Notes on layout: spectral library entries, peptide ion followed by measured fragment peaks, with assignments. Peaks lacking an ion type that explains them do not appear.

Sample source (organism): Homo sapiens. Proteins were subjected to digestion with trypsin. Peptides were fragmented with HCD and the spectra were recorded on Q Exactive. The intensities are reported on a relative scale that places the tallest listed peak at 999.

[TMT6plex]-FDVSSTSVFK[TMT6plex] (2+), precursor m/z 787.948
120.08 200 F immonium
230.17 999 cleaved tag
349.24 119 a1
376.28 404 y1
377.24 147 b1
492.27 783 b2
506.32 38 y2-NH3
523.34 323 y2
563.34 47 a3
591.33 178 b3
622.41 93 y3
678.37 123 b4
709.44 133 y4
737.40 32 a5
747.39 53 b5-H2O
765.40 82 b5
778.94 63 precursor-H2O(2+)
810.49 76 y5
838.45 34 a6
848.44 61 b6-H2O
866.45 81 b6
897.53 99 y6
925.49 44 a7
935.47 117 b7-H2O
953.48 172 b7
984.56 167 y7
1024.55 42 a8
1034.54 95 b8-H2O
1052.55 120 b8
1083.63 152 y8
1198.65 94 y9
1199.62 69 b9
Confidence in the match: 0.99

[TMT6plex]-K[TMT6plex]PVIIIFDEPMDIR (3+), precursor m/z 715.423
120.08 134 F immonium
158.09 68 y1-NH3
169.13 50 PV-CO internal
175.12 310 y1
197.13 72 PV internal
230.17 516 cleaved tag
271.18 65 y2-NH3
288.20 999 y2
294.22 127 b1(2+)
310.21 74 PVI internal
342.74 48 b2(2+)
344.13 150 PMD internal
392.28 437 b3(2+)
448.82 767 b4(2+)
505.36 502 b5(2+)
559.44 49 a1
561.90 189 b6(2+)
587.43 196 b1
631.32 265 y5
692.95 150 b8(2+)
742.35 48 y6-H2O
760.37 228 y6
783.55 84 b3
875.39 73 y7
896.64 127 b4
1009.72 88 b5
1022.46 143 y8
1135.55 127 y9
1248.63 74 y10
1557.84 98 y13
Confidence in the match: 0.99

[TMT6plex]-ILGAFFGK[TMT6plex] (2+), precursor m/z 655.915
120.08 147 F immonium
230.17 999 cleaved tag
242.15 36 LGA internal
315.26 301 a1
343.25 358 b1
376.28 318 y1
428.34 23 a2
433.30 180 y2
456.34 135 b2
513.36 160 b3
556.40 63 a4
580.36 148 y3
584.40 174 b4
703.47 26 a5
727.43 114 y4
731.46 111 b5
798.47 20 y5
855.49 207 y6
878.53 61 b6
968.58 253 y7
Confidence in the match: 0.99